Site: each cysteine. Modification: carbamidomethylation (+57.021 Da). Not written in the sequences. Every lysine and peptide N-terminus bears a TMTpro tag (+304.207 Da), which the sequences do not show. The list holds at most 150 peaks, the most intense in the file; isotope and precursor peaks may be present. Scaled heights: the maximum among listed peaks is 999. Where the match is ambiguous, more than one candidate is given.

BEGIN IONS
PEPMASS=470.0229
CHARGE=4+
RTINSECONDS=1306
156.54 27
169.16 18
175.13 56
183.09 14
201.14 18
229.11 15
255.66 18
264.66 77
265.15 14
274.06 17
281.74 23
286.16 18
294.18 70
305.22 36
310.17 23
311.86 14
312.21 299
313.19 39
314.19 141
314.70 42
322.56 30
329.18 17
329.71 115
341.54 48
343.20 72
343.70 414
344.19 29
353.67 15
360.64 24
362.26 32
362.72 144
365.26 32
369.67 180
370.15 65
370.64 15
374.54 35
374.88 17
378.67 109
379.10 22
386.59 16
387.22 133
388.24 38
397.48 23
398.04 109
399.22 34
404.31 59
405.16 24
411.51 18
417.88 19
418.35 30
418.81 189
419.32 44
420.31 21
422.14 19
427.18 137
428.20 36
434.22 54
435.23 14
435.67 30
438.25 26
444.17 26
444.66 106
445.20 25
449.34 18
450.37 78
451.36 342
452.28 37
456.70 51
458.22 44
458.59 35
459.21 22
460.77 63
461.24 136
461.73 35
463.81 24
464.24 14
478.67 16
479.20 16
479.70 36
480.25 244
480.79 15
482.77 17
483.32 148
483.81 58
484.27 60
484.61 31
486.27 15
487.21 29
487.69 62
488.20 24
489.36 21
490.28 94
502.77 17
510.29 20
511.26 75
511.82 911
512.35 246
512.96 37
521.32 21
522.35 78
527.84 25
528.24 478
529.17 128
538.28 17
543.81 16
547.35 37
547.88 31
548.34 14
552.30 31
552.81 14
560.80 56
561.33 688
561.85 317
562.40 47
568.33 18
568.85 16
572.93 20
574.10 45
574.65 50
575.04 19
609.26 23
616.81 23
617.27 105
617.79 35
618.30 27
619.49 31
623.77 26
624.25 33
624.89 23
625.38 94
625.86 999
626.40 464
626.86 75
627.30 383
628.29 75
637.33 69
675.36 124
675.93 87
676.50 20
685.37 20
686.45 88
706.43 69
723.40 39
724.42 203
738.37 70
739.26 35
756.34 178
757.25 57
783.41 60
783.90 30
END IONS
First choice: VKEGVEVTDHR (secure)
Formula: C69[13C]14H139N19[15N]4O25; Precursor mass error: -2.1 ppm; Backbone bonds with an ion: 10 of 10; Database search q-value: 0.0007; Measured neutral mass: 1876.062 Da; Residues whose order the peaks leave open: none
Fragment annotation: y1 (175.13), y2 (312.21), y3 (427.18), y4 (528.24), y5++ (314.19), y6 (756.34), y6++ (378.67), b1 (404.31), b2++ (418.81), b3++ (483.32), b4++ (511.82), b5++ (561.33), b6++ (625.86), b7++ (675.36), y6-H2O++ (369.67), y4 M+1 (529.17), y6 M+1 (757.25)

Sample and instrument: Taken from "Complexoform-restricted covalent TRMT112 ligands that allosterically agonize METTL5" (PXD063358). The analysed material came from Homo sapiens. Chemical proteomic (activity-based protein profiling) study of bicyclopyrrolidine acrylamide stereoprobes to find proteins they engage stereoselectively in human cancer cells, leading to a TRMT112 ligand that acts only in the METTL5 complex. These runs are fractions of one TMT multiplex from protein-directed ABPP in Ramos cells pretreated with non-alkyne competitors or DMSO and then with stereomatched alkyne probes. The digest was prepared with trypsin. Precursor fragmentation: CID. Low-resolution MS/MS; allow 0.5 m/z on fragment masses.